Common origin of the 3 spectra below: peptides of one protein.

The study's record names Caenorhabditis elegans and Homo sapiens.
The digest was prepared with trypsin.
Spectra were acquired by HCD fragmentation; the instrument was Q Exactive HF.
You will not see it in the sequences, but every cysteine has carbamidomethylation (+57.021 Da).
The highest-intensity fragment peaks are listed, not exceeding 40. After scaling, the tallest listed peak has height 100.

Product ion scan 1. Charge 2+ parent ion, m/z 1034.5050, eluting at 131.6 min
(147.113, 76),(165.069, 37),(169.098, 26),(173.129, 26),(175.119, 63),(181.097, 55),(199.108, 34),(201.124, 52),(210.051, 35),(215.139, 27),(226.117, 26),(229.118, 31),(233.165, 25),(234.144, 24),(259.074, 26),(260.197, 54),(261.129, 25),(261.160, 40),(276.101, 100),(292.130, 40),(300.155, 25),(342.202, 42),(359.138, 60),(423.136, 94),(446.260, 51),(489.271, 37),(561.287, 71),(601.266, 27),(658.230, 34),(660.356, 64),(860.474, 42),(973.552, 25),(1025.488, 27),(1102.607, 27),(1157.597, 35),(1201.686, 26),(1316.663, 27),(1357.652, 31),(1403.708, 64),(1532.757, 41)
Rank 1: M(+15.99)QM(+15.99)LESDVEITVVDGELK (probable)
Explained peaks: {"y1": 147.113, "y2": 260.197, "y4": 446.260, "y5": 561.287, "y6": 660.356, "y8": 860.474, "y9": 973.552, "y10": 1102.607, "y13": 1403.708, "y14": 1532.757, "b2": 276.101, "b3": 423.136, "b2-NH3": 259.074, "b3-CH4SO": 359.138, "b5-CH4SO": 601.266, "precursor-H2O 2+": 1025.488, "internal TV-CO": 173.129, "internal TV": 201.124, "internal IT": 215.139, "internal VE": 229.118, "internal GEL": 300.155, "internal VEI": 342.202}

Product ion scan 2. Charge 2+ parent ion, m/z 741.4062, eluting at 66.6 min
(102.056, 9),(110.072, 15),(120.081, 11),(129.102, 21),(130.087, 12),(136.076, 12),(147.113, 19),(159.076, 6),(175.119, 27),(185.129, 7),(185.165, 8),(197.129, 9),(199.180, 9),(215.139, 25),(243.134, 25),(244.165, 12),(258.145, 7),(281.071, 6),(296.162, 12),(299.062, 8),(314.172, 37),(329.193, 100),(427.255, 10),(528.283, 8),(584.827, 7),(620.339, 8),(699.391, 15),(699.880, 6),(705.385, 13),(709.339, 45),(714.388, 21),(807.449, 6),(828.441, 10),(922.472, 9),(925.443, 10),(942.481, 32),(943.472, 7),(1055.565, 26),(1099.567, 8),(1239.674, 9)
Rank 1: ELALINAENRNPK (probable)
Explained peaks: {"y1": 147.113, "y2": 244.165, "y7": 828.441, "y8": 942.481, "y9": 1055.565, "y9 2+": 528.283, "y10 2+": 584.827, "y11": 1239.674, "y11 2+": 620.339, "b2": 243.134, "b3": 314.172, "b4": 427.255, "y1-H2O": 129.102, "y1-NH3": 130.087, "y8-NH3": 925.443, "b3-H2O": 296.162, "a1": 102.056, "a2": 215.139, "internal LA": 185.129}

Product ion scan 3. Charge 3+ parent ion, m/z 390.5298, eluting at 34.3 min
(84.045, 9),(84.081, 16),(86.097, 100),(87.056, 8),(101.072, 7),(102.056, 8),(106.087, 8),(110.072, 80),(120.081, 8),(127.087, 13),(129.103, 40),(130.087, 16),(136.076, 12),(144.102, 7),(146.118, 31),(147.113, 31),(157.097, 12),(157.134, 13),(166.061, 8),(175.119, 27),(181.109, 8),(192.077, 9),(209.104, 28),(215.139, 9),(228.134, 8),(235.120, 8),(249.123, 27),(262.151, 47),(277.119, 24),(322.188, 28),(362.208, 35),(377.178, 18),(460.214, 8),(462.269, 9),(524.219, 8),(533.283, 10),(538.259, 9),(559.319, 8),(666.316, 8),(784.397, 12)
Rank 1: LAHPNLM(+15.99)DSR (secure)
Explained peaks: {"y1": 175.119, "y2": 262.151, "y3": 377.178, "y4": 524.219, "b3": 322.188, "b5": 533.283, "y4-CH4SO": 460.214, "y7-CH4SO": 784.397, "a2": 157.134, "internal AH-CO": 181.109, "internal AH": 209.104, "internal NL": 228.134, "internal HP": 235.120, "immonium L/I": 86.097, "immonium N": 87.056, "immonium H": 110.072}

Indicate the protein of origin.
RNA-binding protein RO60 (rop-1, Q27274, Caenorhabditis elegans).

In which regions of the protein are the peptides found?
MQMLESDVEITVVDGELK (32-49), ELALINAENRNPK (123-135), LAHPNLMDSR (257-266).

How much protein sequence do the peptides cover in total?
Coverage: 41 of 643 residues, 6%.